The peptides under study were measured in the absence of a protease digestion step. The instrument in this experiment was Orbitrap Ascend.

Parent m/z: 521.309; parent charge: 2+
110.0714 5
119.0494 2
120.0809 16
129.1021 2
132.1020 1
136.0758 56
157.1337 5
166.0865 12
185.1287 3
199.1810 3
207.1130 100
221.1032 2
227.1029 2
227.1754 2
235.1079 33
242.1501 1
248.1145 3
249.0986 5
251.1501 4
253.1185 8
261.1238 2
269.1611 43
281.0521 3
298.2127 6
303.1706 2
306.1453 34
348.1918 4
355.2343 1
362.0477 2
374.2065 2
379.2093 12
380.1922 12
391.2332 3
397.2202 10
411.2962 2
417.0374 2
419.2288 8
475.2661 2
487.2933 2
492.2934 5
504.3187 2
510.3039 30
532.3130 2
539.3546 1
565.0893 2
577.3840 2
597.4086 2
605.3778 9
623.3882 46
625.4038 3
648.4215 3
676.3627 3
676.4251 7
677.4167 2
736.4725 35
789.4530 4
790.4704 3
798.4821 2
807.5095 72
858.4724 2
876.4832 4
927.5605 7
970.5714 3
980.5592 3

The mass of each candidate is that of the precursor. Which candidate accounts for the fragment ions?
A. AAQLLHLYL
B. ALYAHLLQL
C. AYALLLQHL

Final answer: C, AYALLLQHL. b and y ions matched: 2 for A, 6 for B and 12 for C.

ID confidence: near certain
Ion assignments: a2 = 207.1130, y7 = 807.5095, imm Y = 136.0758, y5 = 623.3882, y2 = 269.1611, y6 = 736.4725, b3 = 306.1453, b2 = 235.1079, y4 = 510.3039, y3-NH3 = 380.1922, y3-H2O = 379.2093, y3 = 397.2202, b4 = 419.2288, internal-ALL = 298.2127, y4-H2O = 492.2934, internal-AL-CO = 157.1337, imm H = 110.0714, y2-H2O = 251.1501, internal-YAL = 348.1918, internal-AL = 185.1287, a4 = 391.2332, internal-LL-CO = 199.1810, y8 = 970.5714, internal-ALLL = 411.2962, a5 = 504.3187, b5 = 532.3130, internal-LL = 227.1754, y1 = 132.1020, internal-LLQ = 355.2343, internal-LQ = 242.1501